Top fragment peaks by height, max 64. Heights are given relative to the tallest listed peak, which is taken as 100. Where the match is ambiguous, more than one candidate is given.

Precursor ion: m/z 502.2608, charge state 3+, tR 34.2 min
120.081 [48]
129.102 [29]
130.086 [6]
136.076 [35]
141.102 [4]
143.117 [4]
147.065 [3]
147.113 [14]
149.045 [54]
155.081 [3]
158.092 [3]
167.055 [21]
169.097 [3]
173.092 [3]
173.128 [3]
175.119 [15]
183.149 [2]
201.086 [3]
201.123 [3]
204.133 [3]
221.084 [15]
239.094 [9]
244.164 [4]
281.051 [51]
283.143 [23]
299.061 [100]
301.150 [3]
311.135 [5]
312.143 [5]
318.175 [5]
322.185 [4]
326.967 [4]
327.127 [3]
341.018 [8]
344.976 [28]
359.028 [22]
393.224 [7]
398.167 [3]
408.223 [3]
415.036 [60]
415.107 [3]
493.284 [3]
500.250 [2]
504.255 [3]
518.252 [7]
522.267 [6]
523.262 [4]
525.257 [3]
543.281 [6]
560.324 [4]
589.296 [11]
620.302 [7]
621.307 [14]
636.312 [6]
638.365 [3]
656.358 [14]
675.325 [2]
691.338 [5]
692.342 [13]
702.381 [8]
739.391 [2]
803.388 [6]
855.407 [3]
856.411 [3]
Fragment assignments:
y1 +K 147.11
y2 +G 204.13
y3 +N 318.18
y5 +EA 518.25
y6 +A 589.30
y7 +L 702.38
b3 +KGD 301.15
b5 +LE 543.28
b6 +L 656.36
b7 +M[+15.9949] 803.39
y1-H2O 129.10
y1-NH3 130.09
y5-H2O 500.25
b2-NH3 169.10
b3-H2O 283.14
b5-H2O 525.26
b7-CH4SO 739.39
Leading candidate: KGDLELM[+15.9949]LAEANGK
Match confidence: near certain
Could also be: none
Calculated monoisotopic mass: 1503.7603 Da; Explained intensity: 19%; Backbone bonds with an ion: 9 of 13; Protein: Glutaredoxin-C5, chloroplastic (GRXC5, Q8GWS0); Position in protein: 157-170; Organism: Arabidopsis thaliana; Order taken from the database: K1-D3, L4-E5, E10-A11

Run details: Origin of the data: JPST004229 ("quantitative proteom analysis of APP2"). Sample from Arabidopsis thaliana. For digestion, trypsin was used. Acquired on Orbitrap Exploris 480 with HCD.